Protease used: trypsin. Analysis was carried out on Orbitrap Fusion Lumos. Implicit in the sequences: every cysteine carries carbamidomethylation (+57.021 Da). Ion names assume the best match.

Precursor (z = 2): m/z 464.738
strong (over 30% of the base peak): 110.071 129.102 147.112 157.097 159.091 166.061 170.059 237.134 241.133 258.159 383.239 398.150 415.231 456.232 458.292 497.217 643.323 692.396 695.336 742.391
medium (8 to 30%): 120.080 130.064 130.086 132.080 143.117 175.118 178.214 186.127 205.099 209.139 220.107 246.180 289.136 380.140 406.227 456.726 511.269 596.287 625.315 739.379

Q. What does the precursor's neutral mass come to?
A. The value is 927.461 Da, the product of (m/z − 1.00728) and 2.

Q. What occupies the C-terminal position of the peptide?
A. It is lysine (K).

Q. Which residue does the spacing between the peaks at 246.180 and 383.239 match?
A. Between the peaks lies a gap of 137.059, matching histidine (H), for which the residue mass is 137.059.

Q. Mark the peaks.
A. 159.09 [immonium W], 258.16 [a(2)], 643.32 [y(5)], 129.10 [y(1)-H2O], 110.07 [immonium H], 147.11 [y(1)], 742.39 [y(6)], 383.24 [y(3)], 398.15 [internal-EMH], 497.22 [internal-VEMH], 130.09 [y(1)-NH3], 246.18 [y(2)], 625.32 [y(5)-H2O], 380.14 [internal-EMH-H2O]

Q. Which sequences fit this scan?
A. WVEMHVK
How sure: firm
Next best: n/a

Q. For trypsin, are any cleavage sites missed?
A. None present.

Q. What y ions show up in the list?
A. y1, y2, y3, y5 and y6.

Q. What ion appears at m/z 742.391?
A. The peak at m/z 742.391 is y(6): the last 6 residues (VEMHVK), charge 1+.